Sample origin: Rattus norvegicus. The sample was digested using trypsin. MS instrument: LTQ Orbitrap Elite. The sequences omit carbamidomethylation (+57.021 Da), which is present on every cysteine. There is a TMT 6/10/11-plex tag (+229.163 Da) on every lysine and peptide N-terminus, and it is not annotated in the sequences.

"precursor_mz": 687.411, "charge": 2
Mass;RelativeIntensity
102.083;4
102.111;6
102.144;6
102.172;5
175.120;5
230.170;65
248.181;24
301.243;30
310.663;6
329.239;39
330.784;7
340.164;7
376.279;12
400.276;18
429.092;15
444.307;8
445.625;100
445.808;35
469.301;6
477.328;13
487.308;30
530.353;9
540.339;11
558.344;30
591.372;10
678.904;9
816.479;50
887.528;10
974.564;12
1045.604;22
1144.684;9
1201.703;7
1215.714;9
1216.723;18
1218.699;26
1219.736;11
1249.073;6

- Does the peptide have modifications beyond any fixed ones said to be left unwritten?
  No reportable modification.

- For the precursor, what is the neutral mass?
  1372.807 Da. Working: subtract the proton mass 1.00728 from the m/z, then multiply by 2.

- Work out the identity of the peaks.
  {"230.17": "whole tag", "301.24": "a1", "329.24": "b1", "340.16": "internal PQN", "376.28": "y1", "400.28": "b2", "469.30": "b3-H2O", "477.33": "y2", "487.31": "b3", "530.35": "a4", "540.34": "b4-H2O", "558.34": "b4", "591.37": "y3", "678.90": "precursor-NH3++", "816.48": "y5", "887.53": "y6", "974.56": "y7", "1045.60": "y8"}

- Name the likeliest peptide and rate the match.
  {"VASAPQNTK": 0.99}

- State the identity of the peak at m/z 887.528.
  m/z: 887.528 | Ion: y6 | Description: the last 6 residues (APQNTK), charge 1+

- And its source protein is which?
  DNA primase (Prim1, A0A8I6AML7), residues 331 to 339.